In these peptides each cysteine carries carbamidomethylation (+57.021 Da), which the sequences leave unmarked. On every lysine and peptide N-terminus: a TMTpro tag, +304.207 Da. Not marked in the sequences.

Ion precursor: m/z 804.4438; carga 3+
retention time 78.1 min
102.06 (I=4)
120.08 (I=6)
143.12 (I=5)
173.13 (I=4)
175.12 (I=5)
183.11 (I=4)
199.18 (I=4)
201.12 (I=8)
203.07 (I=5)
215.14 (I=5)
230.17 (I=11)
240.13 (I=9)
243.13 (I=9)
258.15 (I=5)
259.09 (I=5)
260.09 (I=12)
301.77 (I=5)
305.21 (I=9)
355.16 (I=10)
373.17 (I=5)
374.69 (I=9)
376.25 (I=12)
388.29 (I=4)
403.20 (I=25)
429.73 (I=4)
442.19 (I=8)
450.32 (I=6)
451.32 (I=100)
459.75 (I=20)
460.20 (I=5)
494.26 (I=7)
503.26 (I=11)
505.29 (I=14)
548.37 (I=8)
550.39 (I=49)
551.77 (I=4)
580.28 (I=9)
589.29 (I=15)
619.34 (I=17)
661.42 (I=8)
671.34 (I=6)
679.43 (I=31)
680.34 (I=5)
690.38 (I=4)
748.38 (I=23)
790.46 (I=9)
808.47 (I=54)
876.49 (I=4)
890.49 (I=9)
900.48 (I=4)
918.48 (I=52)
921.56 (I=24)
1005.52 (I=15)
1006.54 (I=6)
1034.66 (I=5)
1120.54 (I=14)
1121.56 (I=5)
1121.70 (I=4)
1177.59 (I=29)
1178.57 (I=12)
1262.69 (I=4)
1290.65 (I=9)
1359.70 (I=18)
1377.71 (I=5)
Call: AENEGLSDGLSLIEEVK
Probability: 0.99
Could also be: none
Molecular formula: C92[13C]14H177N21[15N]4O37
Calculated mass: 2410.3088 Da
Mass error: +0.3 ppm
Stretches of unproven order: G5-L6, G9-L10, S11-L12
Assignments: {"451.32": "y1 +K", "550.39": "y2 +V", "679.43": "y3 +E", "808.47": "y4 +E", "921.56": "y5 +I", "376.25": "b1 +A", "505.29": "b2 +E", "619.34": "b3 +N", "748.38": "b4 +E", "918.48": "b6 +GL", "1005.52": "b7 +S", "1120.54": "b8 +D", "1290.65": "b10 +GL", "661.42": "y3-H2O", "790.46": "y4-H2O", "900.48": "b6-H2O", "890.49": "a6", "173.13": "int. LS-CO", "183.11": "int. LS-H2O", "201.12": "int. LS", "203.07": "int. SD", "215.14": "int. IE-CO", "240.13": "int. GLS-H2O", "243.13": "int. IE", "258.15": "int. GLS", "259.09": "int. EE", "260.09": "int. SDG", "373.17": "int. GLSD", "102.06": "imm(E)", "305.21": "tag ion"}

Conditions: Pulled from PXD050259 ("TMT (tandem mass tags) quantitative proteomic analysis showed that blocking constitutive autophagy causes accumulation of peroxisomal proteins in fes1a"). organism=Arabidopsis thaliana. Digestion of the proteins employed trypsin. Measured on Q Exactive HF (HCD).